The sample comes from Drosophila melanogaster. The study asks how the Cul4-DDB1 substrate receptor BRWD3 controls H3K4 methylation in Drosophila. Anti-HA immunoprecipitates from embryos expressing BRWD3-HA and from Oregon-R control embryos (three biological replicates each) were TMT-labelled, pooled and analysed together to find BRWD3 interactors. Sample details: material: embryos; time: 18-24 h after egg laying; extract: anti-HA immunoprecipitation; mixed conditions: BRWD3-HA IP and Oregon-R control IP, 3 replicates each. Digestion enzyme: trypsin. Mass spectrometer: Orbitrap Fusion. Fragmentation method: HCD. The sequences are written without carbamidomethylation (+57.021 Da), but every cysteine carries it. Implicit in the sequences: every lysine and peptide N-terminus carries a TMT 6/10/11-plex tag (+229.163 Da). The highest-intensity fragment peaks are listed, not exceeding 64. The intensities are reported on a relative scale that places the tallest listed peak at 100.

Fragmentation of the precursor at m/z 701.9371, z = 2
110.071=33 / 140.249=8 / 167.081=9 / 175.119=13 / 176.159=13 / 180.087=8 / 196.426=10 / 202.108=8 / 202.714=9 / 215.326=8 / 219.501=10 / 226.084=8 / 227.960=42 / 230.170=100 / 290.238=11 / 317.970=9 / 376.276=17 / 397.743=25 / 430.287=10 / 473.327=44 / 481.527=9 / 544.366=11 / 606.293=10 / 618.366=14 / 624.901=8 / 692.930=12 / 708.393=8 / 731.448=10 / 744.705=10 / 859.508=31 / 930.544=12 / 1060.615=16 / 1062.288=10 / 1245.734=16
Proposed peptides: {"LSSTLQAPK": "confident, 99%"}
Modified residues: only the fixed ones | Molecular formula: C57[13C]8H113N13[15N]2O18 | Monoisotopic mass: 1401.8597 Da | Matched intensity: 48% | Backbone bonds with an ion: 7 of 8 | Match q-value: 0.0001 | Protein match: Neurogenic protein big brain (bib, P23645) | Location: 44-52 | Precursor neutral mass: 1401.860 Da
Labelled peaks:
ion	m/z
whole tag	230.170
y1+	376.276
b2+	430.287
y2+	473.327
y3+	544.366
b4+	618.366
prec-H2O++	692.930
b5+	731.448
b6+	859.508
b7+	930.544
y8+	1060.615